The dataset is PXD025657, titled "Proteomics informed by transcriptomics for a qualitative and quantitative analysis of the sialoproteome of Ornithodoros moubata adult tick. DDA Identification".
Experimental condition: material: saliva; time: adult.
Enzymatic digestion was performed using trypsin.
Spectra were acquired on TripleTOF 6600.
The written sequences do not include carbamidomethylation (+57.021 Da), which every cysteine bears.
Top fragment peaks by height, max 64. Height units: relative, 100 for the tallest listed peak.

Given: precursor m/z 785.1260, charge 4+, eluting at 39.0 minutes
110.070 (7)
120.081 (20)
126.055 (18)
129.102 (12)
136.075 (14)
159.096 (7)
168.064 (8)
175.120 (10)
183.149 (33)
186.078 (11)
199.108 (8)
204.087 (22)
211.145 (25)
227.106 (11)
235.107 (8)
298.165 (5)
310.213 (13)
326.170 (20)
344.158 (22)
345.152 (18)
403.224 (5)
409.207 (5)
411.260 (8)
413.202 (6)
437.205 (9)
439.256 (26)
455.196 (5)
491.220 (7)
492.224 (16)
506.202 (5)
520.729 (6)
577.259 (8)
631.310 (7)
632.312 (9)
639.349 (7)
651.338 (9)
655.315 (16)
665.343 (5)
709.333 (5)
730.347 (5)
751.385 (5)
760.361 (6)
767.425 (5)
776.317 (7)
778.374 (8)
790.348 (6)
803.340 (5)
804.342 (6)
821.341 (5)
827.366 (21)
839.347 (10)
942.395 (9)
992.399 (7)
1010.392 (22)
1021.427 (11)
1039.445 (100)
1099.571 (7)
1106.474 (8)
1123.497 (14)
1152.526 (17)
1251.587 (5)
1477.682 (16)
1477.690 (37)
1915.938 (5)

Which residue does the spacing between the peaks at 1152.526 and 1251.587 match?
The two peaks differ by 99.061; this matches valine (V), residue mass 99.068.

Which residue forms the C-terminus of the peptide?
Arginine, R.

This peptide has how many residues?
The peptide is 28 residues long.

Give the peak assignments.
  175.120 y_1 +R
  403.224 y_3 +LD
  655.315 y_5 +HD
  827.366 y_7 +GD
  942.395 y_8 +D
  1039.445 y_9 +P
  1152.526 y_10 +L
  1251.587 y_11 +V
  1477.690 y_13 +PE
  1915.938 y_17
  235.107 b_2 +YA
  839.347 b_7
  1010.392 b_9 +NG
  1123.497 b_10 +I
  1021.427 y_9-H2O
  730.347 y_13-H2O++
  821.341 b_7-H2O
  992.399 b_9-H2O
  1106.474 b_10-NH3
  183.149 internal PI-CO
  211.145 internal PI
  310.213 internal IVP
  326.170 internal VEP
  439.256 internal PIVE
  651.338 internal PEVLPD
  110.070 imm(H)
  136.075 imm(Y)

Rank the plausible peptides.
YASTCQQNGIVPIVEPEVLPDGDHDLDR
Estimated probability: 99%

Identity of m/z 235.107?
The peak at m/z 235.107 belongs to b_2, i.e. the first 2 residues (YA), charge 1+.